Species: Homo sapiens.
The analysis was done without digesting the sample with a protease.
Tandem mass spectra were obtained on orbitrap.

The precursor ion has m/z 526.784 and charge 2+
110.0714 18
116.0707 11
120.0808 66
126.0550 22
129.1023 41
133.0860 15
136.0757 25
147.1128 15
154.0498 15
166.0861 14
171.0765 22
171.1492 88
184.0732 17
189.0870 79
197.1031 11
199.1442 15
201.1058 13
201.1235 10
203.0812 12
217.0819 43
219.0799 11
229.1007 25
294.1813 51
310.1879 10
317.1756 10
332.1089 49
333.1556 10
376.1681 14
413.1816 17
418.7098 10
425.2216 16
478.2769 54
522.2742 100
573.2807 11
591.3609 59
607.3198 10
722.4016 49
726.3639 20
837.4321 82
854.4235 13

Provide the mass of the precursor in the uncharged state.
Result 1051.553 Da; calc: (m/z − 1.00728) × 2.

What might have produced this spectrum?
VVQGFPMFK [near certain]

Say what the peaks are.
F immonium 120.0808
y1-H2O 129.1023
y1 147.1128
a2 171.1492
b2 199.1442
y2 294.1813
internal QGF 333.1556
internal FPM 376.1681
y3 425.2216
y4 522.2742
y6 726.3639
y7 854.4235
Looks chimeric with: SEDMLGRVF [z=2] - y1 166.0861, b2 217.0819, b3 332.1089, y4 478.2769, y5 591.3609, y6 722.4016, y7 837.4321